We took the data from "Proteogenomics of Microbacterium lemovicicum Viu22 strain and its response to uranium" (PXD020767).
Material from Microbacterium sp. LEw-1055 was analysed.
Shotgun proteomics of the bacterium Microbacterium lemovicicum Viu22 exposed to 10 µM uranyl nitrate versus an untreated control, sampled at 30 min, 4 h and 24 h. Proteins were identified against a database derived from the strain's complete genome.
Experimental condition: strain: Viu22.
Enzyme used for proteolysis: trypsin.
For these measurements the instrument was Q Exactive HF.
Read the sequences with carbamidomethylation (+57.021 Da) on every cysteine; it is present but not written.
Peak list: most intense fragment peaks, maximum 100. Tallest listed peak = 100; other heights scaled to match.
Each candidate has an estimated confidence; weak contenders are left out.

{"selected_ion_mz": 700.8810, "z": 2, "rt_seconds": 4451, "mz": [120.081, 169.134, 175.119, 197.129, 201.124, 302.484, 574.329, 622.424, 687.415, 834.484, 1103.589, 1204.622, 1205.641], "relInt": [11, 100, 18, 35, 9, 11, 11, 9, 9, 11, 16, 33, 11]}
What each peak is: 120.081 -> Imm-F; 169.134 -> a(2); 175.119 -> y(1); 197.129 -> b(2); 201.124 -> internal-VT; 574.329 -> y(5); 687.415 -> y(6); 834.484 -> y(7); 1103.589 -> y(10); 1204.622 -> y(11)
Peptide: PVTGPDFISLQAR - 0.99
Elemental formula: C63H101N17O19
Calculated mass: 1399.7460 Da
Share of listed intensity explained: 89%
Backbone bonds with an ion: 6 of 12
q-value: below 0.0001
Residues the ladder does not order: P1-V2, G4-D6, S9-A12